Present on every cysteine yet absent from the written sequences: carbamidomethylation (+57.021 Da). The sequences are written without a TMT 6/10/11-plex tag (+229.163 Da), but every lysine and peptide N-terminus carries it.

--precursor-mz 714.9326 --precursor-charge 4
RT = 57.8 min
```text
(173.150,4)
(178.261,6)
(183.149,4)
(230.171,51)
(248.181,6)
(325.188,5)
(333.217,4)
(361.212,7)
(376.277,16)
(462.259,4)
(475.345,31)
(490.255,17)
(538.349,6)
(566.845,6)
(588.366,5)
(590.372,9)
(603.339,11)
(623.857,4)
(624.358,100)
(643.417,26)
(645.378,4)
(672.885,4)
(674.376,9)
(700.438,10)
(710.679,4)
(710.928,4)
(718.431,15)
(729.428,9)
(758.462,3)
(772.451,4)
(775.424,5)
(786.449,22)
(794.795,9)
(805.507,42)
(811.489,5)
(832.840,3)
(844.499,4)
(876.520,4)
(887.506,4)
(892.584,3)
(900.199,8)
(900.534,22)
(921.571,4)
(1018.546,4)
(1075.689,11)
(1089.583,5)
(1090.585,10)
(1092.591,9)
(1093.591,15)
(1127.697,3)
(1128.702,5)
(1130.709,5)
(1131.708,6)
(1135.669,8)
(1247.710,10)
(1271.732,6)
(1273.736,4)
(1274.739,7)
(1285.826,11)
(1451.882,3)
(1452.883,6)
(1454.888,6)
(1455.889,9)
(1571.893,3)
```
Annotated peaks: {"y1+ +K": 376.277, "y2+ +V": 475.345, "y3+ +D": 590.372, "y4+ +Q": 718.431, "y5+ +K": 1075.689, "y5++": 538.349, "y7+ +PI": 1285.826, "y7++": 643.417, "y8++ +N": 700.438, "y10++ +PL": 805.507, "y14++": 1127.697, "y16+++ +EI": 832.840, "b1+ +M": 361.212, "b2+ +E": 490.255, "b3+ +I": 603.339, "b4+ +A": 674.376, "b5+ +T": 775.424, "b6++ +K": 566.845, "b7+ +D": 1247.710, "b7++": 624.358, "b8++ +P": 672.885, "b9++ +L": 729.428, "b10+ +N": 1571.893, "b10++": 786.449, "b15+++": 794.795, "a1+": 333.217, "a2+": 462.259, "prec-NH3++++": 710.679, "int. PLN": 325.188, "int. ATKD": 645.378, "int. PIKQD": 811.489, "int. PLNPIK": 892.584, "tag ion": 230.171, "prec-NH3++++ 13C": 710.928}
Plausible peptides: {"MEIATKDPLNPIKQDVK": "99%"}
Modifications: only the fixed ones; Elemental formula: C117[13C]16H226N26[15N]4O35S; Precursor mass error: +1.6 ppm; Backbone bonds with an ion: 15 of 16; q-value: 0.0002; Protein: inorganic diphosphatase (Ppa1, A0A9J7EWB5); Location: 58-74; Organism: Cricetulus griseus; Observed mass: 2855.701 Da

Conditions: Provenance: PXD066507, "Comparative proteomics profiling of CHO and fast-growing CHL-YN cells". The biological source of the sample is Cricetulus griseus. Sample conditions: tmt channels: CHO-K1-IgG cells, CHL-YN-IgG cells, lung tissue (triplicates); fraction: 12. Enzyme used for proteolysis: trypsin. Precursors were fragmented using HCD; instrument: Orbitrap Fusion Lumos.